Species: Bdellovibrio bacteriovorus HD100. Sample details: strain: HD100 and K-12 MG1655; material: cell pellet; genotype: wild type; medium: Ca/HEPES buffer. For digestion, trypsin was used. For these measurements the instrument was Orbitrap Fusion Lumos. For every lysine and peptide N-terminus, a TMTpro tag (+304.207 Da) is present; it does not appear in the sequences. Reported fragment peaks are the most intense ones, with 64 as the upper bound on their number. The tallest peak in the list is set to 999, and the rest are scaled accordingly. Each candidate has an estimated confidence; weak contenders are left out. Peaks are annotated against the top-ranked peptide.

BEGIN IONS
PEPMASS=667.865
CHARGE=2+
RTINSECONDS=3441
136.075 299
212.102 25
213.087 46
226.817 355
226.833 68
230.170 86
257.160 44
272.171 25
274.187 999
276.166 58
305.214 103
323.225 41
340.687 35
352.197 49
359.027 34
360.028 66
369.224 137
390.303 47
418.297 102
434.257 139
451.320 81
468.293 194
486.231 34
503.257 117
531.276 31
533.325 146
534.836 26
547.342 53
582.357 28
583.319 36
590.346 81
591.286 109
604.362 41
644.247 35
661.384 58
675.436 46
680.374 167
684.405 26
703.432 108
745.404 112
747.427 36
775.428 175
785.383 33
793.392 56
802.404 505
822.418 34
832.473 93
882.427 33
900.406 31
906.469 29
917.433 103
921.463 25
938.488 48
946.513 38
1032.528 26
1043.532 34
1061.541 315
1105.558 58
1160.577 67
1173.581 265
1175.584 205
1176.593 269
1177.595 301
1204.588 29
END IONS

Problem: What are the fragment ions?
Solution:
274.187,y2
503.257,y4
802.404,y7
917.433,y8
418.297,b1
533.325,b2
590.346,b3
703.432,b4
832.473,b5
946.513,b6
1061.541,b7
257.160,y2-NH3
486.231,y4-NH3
785.383,y7-NH3
900.406,y8-NH3
1043.532,b7-H2O
390.303,a1
675.436,a4
305.214,whole tag

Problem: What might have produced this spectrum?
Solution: IDGLENDVR, probability 99%

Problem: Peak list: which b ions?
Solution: b1, b2, b3, b4, b5, b6 and b7.

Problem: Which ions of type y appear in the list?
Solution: y2, y4, y7 and y8.

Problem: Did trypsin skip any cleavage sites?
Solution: Missed sites: 0.

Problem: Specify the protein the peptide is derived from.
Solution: Uncharacterized protein (Bd0485, Q6MQI1), residues 324 to 332.